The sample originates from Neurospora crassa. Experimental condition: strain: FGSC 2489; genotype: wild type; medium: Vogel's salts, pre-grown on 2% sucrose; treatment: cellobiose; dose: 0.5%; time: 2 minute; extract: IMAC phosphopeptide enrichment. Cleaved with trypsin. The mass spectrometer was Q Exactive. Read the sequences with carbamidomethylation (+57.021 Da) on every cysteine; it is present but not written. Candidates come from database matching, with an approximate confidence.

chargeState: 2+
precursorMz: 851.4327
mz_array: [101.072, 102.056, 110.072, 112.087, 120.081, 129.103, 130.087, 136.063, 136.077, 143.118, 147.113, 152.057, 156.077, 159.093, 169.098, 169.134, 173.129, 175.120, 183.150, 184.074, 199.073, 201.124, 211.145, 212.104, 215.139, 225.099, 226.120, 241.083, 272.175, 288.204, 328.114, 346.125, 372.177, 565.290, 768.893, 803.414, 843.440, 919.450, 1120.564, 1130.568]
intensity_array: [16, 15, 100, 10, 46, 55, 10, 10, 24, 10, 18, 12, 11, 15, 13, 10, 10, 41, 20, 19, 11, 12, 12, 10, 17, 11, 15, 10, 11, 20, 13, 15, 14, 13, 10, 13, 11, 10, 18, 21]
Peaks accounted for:
* 175.120 = y1
* 1130.568 = y10
* 346.125 = b3
* 199.073 = b2-H2O
* 328.114 = b3-H2O
* 102.056 = a1
* 101.072 = imm Q
* 110.072 = imm H
* 112.087 = imm R-NH3
* 136.077 = imm Y
Sequence: ESELLGGQLQAYHTR, 60%